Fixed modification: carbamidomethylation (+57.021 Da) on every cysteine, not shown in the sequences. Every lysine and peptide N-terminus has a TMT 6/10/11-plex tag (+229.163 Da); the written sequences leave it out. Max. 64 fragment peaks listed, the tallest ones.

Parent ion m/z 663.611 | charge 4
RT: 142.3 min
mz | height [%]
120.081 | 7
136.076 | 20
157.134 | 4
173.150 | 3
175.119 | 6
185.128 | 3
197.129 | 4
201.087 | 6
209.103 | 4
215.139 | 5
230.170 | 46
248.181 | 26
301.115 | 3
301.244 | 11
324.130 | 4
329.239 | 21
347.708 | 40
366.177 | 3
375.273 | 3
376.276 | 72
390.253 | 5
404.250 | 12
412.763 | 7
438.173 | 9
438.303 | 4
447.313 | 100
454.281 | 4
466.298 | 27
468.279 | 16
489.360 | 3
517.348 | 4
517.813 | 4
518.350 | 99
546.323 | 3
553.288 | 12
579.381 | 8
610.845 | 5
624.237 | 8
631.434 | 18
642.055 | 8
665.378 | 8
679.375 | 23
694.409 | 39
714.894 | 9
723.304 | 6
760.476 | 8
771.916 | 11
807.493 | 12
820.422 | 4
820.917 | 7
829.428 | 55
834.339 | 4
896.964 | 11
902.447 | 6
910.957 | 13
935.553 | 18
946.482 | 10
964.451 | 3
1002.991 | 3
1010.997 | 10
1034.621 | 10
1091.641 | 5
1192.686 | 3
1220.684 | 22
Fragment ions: Imm-Y 136.076, int. IA-CO 157.134, int. IA 185.128, int. AE 201.087, int. HA 209.103, whole tag 230.170, int. AND 301.115, a1+ 301.244, int. GEH 324.130, b1+ 329.239, b4++ 347.708, int. HLD 366.177, y1+ 376.276, b5++ 404.250, int. HAND 438.173, a2+ 438.303, y2+ 447.313, b2+ 466.298, b6++ 468.279, b7++ 517.813, y3+ 518.350, b8++ 546.323, b13+++ 553.288, b3+ 579.381, b9++ 610.845, y4+ 631.434, b10++ 679.375, b4+ 694.409, b11++ 714.894, y5+ 760.476, b12++ 771.916, b5+ 807.493, b13-H2O++ 820.422, b13-NH3++ 820.917, b13++ 829.428, b14-NH3++ 902.447, b14++ 910.957, b6+ 935.553, b15++ 946.482, b16++ 1010.997, b7+ 1034.621, b8+ 1091.641, a9+ 1192.686, b9+ 1220.684
Peptide call: VHLDIQVGEHANDYAEIAAK (prob. 0.99)
PTMs: only the fixed ones; Theoretical neutral mass: 2650.4121 Da; Share of listed intensity explained: 86%; Backbone bonds with an ion: 19 of 19; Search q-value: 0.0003; Source protein: Transmembrane emp24 domain-containing protein 9 (TMED9, Q9BVK6); Position in protein: 139-158; Order taken from the database: none

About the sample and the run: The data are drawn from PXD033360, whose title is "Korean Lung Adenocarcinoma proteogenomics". This one is from Homo sapiens. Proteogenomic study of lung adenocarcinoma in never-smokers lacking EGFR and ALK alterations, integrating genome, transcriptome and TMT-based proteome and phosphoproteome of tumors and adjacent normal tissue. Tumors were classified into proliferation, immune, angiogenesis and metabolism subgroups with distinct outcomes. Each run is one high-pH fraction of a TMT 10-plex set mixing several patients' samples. Protease used: trypsin. Mass spectrometer: Q Exactive. Fragmentation method: HCD.